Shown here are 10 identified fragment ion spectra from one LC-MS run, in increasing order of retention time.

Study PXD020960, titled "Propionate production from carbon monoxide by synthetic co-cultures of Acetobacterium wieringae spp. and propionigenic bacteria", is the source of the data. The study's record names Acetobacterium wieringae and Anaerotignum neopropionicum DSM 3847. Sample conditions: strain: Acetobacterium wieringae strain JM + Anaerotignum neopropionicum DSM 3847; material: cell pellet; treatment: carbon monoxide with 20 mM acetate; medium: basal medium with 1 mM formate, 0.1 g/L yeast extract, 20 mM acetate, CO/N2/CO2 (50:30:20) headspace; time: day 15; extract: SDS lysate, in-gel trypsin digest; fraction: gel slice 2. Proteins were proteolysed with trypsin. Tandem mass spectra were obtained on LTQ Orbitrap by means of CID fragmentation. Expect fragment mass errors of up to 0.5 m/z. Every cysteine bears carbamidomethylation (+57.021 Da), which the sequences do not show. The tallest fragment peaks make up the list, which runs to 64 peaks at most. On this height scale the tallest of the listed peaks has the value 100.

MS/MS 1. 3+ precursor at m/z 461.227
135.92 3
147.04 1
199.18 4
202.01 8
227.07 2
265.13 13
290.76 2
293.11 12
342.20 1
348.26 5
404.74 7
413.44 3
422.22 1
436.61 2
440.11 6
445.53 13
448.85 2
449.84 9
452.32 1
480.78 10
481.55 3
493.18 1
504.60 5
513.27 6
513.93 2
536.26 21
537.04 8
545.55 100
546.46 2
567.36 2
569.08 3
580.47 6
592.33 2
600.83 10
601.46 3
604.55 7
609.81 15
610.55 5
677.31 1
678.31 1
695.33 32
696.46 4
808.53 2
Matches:
1. YEEAPM(ox)EIQKK, probability 99%
Theoretical neutral mass: 1380.6595 Da
Cleavages seen: 4 of 10
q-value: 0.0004
Stretches of unproven order: Y1-E2, P5-I8, Q9-K11
Fragment ions: 202.01 y(3) 2+, 265.13 a(2) or y(6) 3+, 293.11 b(2), 445.53 y(7) 2+, 480.78 y(8) 2+, 536.26 y(9)-H2O 2+, 545.55 y(9) 2+, 600.83 y(10)-H2O 2+

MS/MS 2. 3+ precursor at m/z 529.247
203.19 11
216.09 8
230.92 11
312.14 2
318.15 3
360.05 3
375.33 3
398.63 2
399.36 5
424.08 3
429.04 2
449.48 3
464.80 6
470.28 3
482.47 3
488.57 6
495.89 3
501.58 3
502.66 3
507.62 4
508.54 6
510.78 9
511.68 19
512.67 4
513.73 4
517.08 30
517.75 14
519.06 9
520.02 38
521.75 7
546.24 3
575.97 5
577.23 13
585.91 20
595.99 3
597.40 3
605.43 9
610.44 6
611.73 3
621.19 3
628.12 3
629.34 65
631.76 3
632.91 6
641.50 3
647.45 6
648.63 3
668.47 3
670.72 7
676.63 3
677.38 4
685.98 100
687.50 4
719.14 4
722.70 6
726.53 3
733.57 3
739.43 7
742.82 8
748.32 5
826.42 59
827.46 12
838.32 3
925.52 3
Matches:
1. TNLSQNSFM(ox)DKER, probability 99%
Theoretical neutral mass: 1584.7202 Da
Cleavages seen: 7 of 12
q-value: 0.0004
Stretches of unproven order: S7-M9, D10-R13
Fragment ions: 216.09 b(2), 464.80 y(7) 2+, 511.68 b(9)-H2O 2+ or b(9)-NH3 2+, 520.02 b(9) 2+, 521.75 y(8) 2+, 585.91 y(9) 2+, 629.34 y(10) 2+, 685.98 y(11) 2+, 742.82 y(12) 2+

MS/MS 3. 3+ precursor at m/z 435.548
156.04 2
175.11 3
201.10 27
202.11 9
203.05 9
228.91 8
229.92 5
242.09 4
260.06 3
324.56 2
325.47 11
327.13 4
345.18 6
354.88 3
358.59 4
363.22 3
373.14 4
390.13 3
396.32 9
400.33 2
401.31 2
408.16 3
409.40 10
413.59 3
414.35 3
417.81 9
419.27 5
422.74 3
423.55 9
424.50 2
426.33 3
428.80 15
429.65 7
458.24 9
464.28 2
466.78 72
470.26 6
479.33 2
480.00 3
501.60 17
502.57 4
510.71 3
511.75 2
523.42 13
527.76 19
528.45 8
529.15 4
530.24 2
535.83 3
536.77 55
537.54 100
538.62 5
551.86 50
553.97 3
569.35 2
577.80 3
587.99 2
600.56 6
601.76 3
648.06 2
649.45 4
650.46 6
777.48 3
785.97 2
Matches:
1. DSGIDGAEDLKGK, probability 90%
Theoretical neutral mass: 1303.6256 Da
Cleavages seen: 4 of 12
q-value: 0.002
Stretches of unproven order: D1-S2, G6-K13
Fragment ions: 175.11 a(2), 242.09 b(3)-H2O, 260.06 b(3), 409.40 y(8) 2+, 466.78 y(9) 2+, 523.42 y(10) 2+, 551.86 y(11) 2+

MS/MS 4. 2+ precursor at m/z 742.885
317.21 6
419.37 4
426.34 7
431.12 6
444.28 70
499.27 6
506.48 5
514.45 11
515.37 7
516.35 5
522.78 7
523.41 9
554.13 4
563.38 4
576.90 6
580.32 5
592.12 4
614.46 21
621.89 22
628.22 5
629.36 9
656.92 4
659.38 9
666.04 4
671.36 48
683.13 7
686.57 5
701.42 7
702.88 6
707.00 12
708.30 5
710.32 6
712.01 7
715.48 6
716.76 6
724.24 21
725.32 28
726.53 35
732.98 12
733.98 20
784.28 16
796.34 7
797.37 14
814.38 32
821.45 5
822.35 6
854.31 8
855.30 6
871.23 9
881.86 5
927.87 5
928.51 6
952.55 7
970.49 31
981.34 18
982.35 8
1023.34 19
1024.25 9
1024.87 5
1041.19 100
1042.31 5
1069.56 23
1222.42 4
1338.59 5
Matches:
1. NSDVVDALGGLPAEK, probability 99%
Theoretical neutral mass: 1483.7518 Da
Cleavages seen: 9 of 14
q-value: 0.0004
Stretches of unproven order: N1-D3, D6-A7, P12-E14
Fragment ions: 317.21 b(3), 426.34 y(4)-H2O, 444.28 y(4), 614.46 y(6), 671.36 y(7), 683.13 b(7)-H2O, 701.42 b(7), 733.98 precursor-H2O 2+, 784.28 y(8), 796.34 b(8)-H2O, 797.37 b(8)-NH3, 814.38 b(8), 854.31 b(9)-NH3, 871.23 b(9), 928.51 b(10), 952.55 y(10)-H2O, 970.49 y(10), 1023.34 b(11)-H2O, 1024.25 b(11)-H2O 13C, 1069.56 y(11), 1338.59 b(14)

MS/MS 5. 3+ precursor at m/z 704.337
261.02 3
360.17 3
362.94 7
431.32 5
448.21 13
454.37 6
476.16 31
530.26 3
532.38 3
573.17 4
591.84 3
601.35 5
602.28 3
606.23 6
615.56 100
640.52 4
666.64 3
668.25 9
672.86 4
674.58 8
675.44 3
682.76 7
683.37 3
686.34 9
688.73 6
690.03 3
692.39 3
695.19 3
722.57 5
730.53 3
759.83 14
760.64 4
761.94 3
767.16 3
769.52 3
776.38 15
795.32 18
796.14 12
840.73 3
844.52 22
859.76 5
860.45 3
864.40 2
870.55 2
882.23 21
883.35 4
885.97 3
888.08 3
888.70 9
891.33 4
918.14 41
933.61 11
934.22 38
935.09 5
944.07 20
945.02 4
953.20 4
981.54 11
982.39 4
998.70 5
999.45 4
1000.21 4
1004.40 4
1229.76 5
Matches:
1. LYM(ox)DEVDPKIDPFAAENK, probability 99%
Theoretical neutral mass: 2109.9929 Da
Cleavages seen: 10 of 17
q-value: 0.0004
Stretches of unproven order: L1-Y2, D4-E5, P8-K9, P12-F13, A14-E16, N17-K18
Fragment ions: 261.02 y(2), 476.16 y(13)-H2O 3+, 532.38 y(5), 615.56 y(11) 2+, 668.25 b(5), 672.86 y(12) 2+, 722.57 y(13) 2+, 776.38 y(7), 844.52 y(15) 2+, 864.40 b(7)-H2O, 882.23 b(7), 883.35 b(7) 13C, 891.33 y(8), 918.14 y(16) 2+, 1004.40 y(9), 1229.76 y(11)

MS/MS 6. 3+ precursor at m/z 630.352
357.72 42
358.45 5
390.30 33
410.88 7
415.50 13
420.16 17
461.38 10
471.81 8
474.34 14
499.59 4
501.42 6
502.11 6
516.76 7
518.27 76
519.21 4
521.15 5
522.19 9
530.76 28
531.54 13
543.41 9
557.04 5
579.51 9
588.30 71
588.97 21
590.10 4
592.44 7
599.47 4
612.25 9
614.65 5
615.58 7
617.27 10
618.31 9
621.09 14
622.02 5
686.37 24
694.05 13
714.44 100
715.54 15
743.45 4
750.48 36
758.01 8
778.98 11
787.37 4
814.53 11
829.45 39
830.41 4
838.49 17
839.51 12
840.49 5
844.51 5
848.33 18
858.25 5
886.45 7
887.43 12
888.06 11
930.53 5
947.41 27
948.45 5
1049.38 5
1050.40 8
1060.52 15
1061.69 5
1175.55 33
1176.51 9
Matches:
1. ANELGHIIVLDPVGAGASR, probability 90%
Theoretical neutral mass: 1888.0167 Da
Cleavages seen: 10 of 18
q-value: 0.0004
Stretches of unproven order: A1-I8, G16-A17
Fragment ions: 357.72 y(8) 2+, 390.30 y(4), 415.50 y(9) 2+, 461.38 y(5), 471.81 y(10) 2+, 474.34 b(9) 2+, 518.27 y(6), 519.21 y(6) 13C, 521.15 y(11) 2+, 530.76 b(10) 2+, 579.51 b(11)-H2O 2+, 588.30 b(11) 2+, 617.27 y(7), 686.37 b(13) 2+, 694.05 y(14)-H2O 2+, 714.44 y(8), 715.54 y(8) 13C, 750.48 b(15) 2+, 778.98 b(16) 2+ or y(16)-H2O 2+, 814.53 b(17) 2+, 829.45 y(9), 848.33 b(8), 858.25 b(18) 2+, 947.41 b(9), 948.45 b(9) 13C, 1060.52 b(10), 1061.69 b(10) 13C, 1175.55 b(11), 1176.51 b(11) 13C

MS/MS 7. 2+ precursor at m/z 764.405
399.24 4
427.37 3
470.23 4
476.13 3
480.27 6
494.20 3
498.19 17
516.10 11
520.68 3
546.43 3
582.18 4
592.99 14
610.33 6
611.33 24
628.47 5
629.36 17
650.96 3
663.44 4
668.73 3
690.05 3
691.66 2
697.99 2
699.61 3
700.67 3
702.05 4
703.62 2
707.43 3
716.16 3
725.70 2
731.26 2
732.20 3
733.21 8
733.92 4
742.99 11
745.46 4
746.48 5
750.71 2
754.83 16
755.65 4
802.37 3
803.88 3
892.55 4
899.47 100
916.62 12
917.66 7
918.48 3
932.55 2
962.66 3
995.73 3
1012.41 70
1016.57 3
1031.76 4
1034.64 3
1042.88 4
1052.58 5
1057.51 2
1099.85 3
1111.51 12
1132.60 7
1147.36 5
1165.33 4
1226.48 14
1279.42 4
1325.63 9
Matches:
1. TTVDVLPYYLSEK, probability 99%
Theoretical neutral mass: 1526.7868 Da
Cleavages seen: 7 of 12
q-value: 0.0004
Stretches of unproven order: L10-K13
Fragment ions: 399.24 b(4)-H2O, 476.13 y(4), 498.19 b(5)-H2O, 516.10 b(5), 611.33 b(6)-H2O, 629.36 b(6), 802.37 y(6), 899.47 y(7), 1012.41 y(8), 1052.58 b(9), 1111.51 y(9), 1226.48 y(10), 1325.63 y(11)

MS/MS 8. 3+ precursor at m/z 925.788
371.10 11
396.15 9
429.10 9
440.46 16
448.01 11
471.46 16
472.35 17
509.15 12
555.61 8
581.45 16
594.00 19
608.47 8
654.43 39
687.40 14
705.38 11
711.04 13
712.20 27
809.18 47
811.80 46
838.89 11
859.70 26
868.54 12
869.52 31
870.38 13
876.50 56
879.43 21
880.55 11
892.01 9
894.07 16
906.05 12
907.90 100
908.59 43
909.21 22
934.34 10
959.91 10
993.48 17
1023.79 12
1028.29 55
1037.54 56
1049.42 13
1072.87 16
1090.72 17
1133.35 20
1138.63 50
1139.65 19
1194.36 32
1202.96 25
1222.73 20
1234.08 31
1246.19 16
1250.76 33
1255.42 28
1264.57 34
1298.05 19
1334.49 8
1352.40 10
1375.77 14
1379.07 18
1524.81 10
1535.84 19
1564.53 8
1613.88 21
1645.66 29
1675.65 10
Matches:
1. GSLIEMAGYESTLSNTENSITESITK, probability 90%
Theoretical neutral mass: 2774.3168 Da
Cleavages seen: 8 of 25
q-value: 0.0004
Stretches of unproven order: G1-I4, E5-M6, G8-L13, S14-N15, T16-S19, T21-I24, T25-K26
Fragment ions: 371.10 b(4), 396.15 y(7) 2+, 472.35 a(5), 712.20 y(13) 2+, 1037.54 y(19) 2+, 1049.42 b(20) 2+, 1072.87 y(20) 2+, 1138.63 y(21) 2+ or b(11), 1202.96 y(22) 2+, 1222.73 y(11), 1250.76 y(23)-H2O 2+, 1264.57 b(24) 2+

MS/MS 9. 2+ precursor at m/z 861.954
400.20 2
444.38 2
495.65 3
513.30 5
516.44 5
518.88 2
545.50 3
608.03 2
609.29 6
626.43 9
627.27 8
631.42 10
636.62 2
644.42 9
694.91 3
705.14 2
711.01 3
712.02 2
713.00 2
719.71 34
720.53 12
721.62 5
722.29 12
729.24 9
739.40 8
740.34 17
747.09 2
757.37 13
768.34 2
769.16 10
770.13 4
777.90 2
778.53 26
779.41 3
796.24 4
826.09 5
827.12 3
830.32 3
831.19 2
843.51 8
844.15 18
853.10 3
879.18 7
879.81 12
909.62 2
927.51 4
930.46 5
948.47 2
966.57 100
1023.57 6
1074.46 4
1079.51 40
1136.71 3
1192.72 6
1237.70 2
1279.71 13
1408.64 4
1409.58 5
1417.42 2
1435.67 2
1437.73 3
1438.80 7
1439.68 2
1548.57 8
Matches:
1. ISNESLISTFDEVLR, probability 99%
Theoretical neutral mass: 1721.8836 Da
Cleavages seen: 9 of 14
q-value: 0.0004
Stretches of unproven order: I1-N3, S8-T9, E12-V13, L14-R15
Fragment ions: 444.38 b(4), 513.30 b(5)-H2O, 516.44 y(4), 626.43 b(6)-H2O, 631.42 y(5), 644.42 b(6), 739.40 b(7)-H2O, 740.34 b(7)-NH3, 757.37 b(7), 778.53 y(6), 779.41 y(6) 13C, 853.10 precursor-H2O 2+, 927.51 b(9)-H2O, 948.47 y(8)-H2O, 966.57 y(8), 1074.46 b(10)-H2O, 1079.51 y(9), 1192.72 y(10), 1279.71 y(11), 1408.64 y(12), 1435.67 b(13)

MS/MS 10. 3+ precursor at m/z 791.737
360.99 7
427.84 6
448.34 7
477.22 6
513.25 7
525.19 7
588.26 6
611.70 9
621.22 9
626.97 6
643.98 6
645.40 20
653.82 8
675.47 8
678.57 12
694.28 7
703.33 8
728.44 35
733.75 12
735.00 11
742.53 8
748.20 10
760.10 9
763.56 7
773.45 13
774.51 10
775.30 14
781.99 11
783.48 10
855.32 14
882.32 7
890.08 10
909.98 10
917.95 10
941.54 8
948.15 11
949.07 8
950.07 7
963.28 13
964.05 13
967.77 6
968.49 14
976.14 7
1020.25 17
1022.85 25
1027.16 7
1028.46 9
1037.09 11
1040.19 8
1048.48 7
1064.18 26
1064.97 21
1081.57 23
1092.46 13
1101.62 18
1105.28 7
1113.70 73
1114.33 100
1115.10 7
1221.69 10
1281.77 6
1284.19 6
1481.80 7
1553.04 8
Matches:
1. STLPDDLLIIAEDDEGEVMAVK, probability 90%
Theoretical neutral mass: 2372.1669 Da
Cleavages seen: 8 of 21
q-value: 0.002
Stretches of unproven order: S1-L7, D13-V18, M19-V21
Fragment ions: 448.34 y(4), 611.70 y(11) 2+, 694.28 y(13)-H2O 2+, 703.33 y(13) 2+, 742.53 b(7), 760.10 y(14) 2+, 855.32 b(8), 963.28 b(18) 2+, 968.49 b(9), 1081.57 b(10), 1092.46 y(10), 1114.33 b(21) 2+, 1221.69 y(11), 1281.77 b(12)